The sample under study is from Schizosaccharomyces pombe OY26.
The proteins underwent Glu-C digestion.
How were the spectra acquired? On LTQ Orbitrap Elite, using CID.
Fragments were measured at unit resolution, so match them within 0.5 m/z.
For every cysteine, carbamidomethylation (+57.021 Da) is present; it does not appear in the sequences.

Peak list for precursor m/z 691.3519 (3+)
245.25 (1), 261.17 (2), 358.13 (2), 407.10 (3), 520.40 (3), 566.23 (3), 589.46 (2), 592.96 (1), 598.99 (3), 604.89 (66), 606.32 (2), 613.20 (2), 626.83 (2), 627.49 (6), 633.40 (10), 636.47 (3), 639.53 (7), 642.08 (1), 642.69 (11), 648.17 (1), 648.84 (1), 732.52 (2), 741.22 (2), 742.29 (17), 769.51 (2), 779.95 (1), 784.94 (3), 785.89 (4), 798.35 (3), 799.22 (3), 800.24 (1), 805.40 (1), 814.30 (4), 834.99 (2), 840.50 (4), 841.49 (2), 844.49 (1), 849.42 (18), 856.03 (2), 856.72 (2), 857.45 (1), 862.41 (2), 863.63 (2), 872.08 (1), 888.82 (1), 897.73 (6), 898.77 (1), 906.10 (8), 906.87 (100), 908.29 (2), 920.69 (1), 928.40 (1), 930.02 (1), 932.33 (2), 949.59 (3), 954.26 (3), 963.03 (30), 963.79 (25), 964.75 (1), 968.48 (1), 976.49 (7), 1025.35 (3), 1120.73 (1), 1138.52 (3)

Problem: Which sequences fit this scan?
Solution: DVDLRAVAKATHGFSGADLE
Confidence: 0.99

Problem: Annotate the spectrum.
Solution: y2 = 261.17, b10++ = 520.40, b18+++ = 604.89, b12++ = 639.53, b19+++ = 642.69, b7 = 769.51, b15++ = 784.94, b8 = 840.50, b8 isotope = 841.49, b17++ = 849.42, b18++ = 906.87, b19++ = 963.03

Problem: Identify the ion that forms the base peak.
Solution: The m/z 906.87 peak is b18++, meaning the first 18 residues (DVDLRAVAKATHGFSGAD), charge 2+.